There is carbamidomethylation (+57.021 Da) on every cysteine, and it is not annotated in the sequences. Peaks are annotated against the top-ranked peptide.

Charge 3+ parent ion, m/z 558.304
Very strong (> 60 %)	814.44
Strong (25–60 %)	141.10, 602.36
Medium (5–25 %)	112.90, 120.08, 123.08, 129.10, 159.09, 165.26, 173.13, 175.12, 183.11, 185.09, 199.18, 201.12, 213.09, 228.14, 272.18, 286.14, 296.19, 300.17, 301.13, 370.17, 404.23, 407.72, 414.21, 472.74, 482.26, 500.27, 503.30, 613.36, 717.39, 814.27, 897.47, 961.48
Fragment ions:
m/z 175.12: y_1
m/z 404.23: y_3
m/z 503.30: y_4
m/z 602.36: y_5
m/z 717.39: y_6
m/z 814.44: y_7
m/z 407.72: y_7++
m/z 961.48: y_8
m/z 201.12: b_2
m/z 613.36: b_6
m/z 472.74: y_8-NH3++
m/z 183.11: b_2-H2O
m/z 296.19: b_3-H2O
m/z 173.13: a_2
m/z 185.09: int. PD-CO
m/z 213.09: int. PD
m/z 228.14: int. VQ
m/z 286.14: int. DAV
Suggested sequence: LSLIDAVM(+15.99)PDVVQTR - almost certain
Elemental formula: C72H125N19O24S | Share of listed intensity explained: 62% | Cleavages seen: 9 of 14 | Precursor neutral mass: 1671.890 Da | Cleavage: one end was not made by the enzyme | Stretches of unproven order: L1-S2, L3-A6, Q13-T14

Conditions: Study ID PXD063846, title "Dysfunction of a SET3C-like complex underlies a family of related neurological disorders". Biological source: Mus musculus. Sample details: strain: Flp-In T-REx 293; material: cells; genotype: TBLR1 knockout; treatment: bait: wild-type TBLR1-mCherry. The digestion used trypsin. Ion dissociation was performed by HCD.